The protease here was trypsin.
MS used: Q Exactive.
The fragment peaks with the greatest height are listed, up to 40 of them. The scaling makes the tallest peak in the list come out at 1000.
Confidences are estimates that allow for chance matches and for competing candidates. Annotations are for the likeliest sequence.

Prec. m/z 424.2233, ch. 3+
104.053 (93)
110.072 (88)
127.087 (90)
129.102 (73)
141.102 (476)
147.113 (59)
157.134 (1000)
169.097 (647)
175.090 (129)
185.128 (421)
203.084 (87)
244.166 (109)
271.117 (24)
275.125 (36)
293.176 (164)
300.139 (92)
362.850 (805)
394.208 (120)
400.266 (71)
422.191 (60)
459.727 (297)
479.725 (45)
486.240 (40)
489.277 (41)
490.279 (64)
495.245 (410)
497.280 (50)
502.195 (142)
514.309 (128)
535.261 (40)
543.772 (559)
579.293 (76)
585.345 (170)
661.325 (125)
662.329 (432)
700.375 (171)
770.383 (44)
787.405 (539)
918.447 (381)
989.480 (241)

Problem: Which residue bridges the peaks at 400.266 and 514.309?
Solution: Here the gap is 114.043, a match for asparagine (N) with its residue mass of 114.043.

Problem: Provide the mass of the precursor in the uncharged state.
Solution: Applying (m/z − 1.00728) × 3 yields 1269.648 Da.

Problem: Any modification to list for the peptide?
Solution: No modifications to list.

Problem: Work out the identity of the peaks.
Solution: 147.113: y1 +K, 244.166: y2 +P, 400.266: y3 +R, 514.309: y4 +N, 585.345: y5 +A, 293.176: y5++, 700.375: y6 +D, 787.405: y7 +S, 394.208: y7++, 918.447: y8 +M, 459.727: y8++, 989.480: y9 +A, 495.245: y9++, 543.772: y10++ +P, 362.850: y10+++, 579.293: y11++ +A, 185.128: b2 +LA, 129.102: y1-H2O, 497.280: y4-NH3, 770.383: y7-NH3, 486.240: y9-H2O++, 535.261: y10-NH3++, 157.134: a2, 141.102: int(AP-CO), 169.097: int(AP), 175.090: int(AM-CO), 203.084: int(AM), 300.139: int(PAM), 502.195: int(PAMSD), 104.053: immonium M

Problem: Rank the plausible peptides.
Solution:
* LAPAMSDANRPK - 99%